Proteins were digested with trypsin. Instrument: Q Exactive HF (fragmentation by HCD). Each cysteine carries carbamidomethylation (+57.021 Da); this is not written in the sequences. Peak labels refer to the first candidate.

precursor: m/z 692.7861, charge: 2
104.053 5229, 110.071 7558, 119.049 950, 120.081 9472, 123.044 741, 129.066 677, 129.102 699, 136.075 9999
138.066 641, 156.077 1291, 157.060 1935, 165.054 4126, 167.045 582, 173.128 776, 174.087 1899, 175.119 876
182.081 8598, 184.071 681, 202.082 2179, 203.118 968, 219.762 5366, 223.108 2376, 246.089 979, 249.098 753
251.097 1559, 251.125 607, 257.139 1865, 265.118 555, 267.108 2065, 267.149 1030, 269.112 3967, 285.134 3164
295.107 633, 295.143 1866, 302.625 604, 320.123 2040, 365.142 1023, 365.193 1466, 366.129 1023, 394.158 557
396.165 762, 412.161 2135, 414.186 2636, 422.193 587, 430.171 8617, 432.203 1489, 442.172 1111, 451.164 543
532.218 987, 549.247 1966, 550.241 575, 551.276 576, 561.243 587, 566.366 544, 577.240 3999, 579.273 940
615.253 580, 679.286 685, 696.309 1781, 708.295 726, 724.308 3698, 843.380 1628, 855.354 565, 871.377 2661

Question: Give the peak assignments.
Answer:
m/z 182.081: y1 +Y
m/z 269.112: y2 +S
m/z 430.171: b3 +YEH
m/z 577.240: b4 +F
m/z 724.308: b5 +F
m/z 871.377: b6 +F
m/z 365.142: y3-18
m/z 366.129: y3-17
m/z 412.161: b3-18
m/z 265.118: a2
m/z 549.247: a4
m/z 696.309: a5
m/z 843.380: a6
m/z 174.087: internal NS-28
m/z 184.071: internal NS-18
m/z 202.082: internal NS
m/z 246.089: internal MN
m/z 249.098: internal EH-18
m/z 257.139: internal HF-28
m/z 267.108: internal EH
m/z 267.149: internal FF-28
m/z 285.134: internal HF
m/z 295.143: internal FF
m/z 432.203: internal HFF
m/z 561.243: internal EHFF
m/z 579.273: internal HFFF
m/z 104.053: immonium M
m/z 110.071: immonium H
m/z 120.081: immonium F
m/z 136.075: immonium Y

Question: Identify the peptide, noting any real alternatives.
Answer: YEHFFFMNSY
Chance of being right: 99%
Alternative assignments: none found

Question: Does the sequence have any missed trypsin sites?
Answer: None present.

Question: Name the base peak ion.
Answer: At m/z 136.075 the ion is immonium Y, which denotes the immonium ion of tyrosine.

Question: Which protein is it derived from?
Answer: Serine/threonine protein kinase VPS15, putative (PF3D7_0823000, Q8IB64), residues 37 to 46.

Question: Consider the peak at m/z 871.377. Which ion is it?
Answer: m/z 871.377: b6, the first 6 residues (YEHFFF), charge 1+.